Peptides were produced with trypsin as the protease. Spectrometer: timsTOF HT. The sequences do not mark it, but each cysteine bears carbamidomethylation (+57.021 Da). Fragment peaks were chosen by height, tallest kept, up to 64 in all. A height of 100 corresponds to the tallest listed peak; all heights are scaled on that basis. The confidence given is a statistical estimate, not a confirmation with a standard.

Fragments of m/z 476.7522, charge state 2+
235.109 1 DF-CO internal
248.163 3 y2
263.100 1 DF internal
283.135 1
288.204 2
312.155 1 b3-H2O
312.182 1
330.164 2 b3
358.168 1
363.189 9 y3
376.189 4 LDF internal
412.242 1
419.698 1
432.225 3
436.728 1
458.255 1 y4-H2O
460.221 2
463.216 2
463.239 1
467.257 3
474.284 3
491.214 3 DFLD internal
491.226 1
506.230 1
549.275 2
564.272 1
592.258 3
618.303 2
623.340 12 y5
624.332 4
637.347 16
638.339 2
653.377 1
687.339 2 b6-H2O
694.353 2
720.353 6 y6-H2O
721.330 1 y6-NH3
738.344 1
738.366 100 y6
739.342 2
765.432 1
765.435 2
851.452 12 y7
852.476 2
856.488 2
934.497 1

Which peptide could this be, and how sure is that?
#1 TLDFLDTK - 99%

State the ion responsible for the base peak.
The ion y6 accounts for m/z 738.366: the last 6 residues (DFLDTK), charge 1+.

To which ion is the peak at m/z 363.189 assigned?
The signal at m/z 363.189 is annotated y3: the last 3 residues (DTK), charge 1+.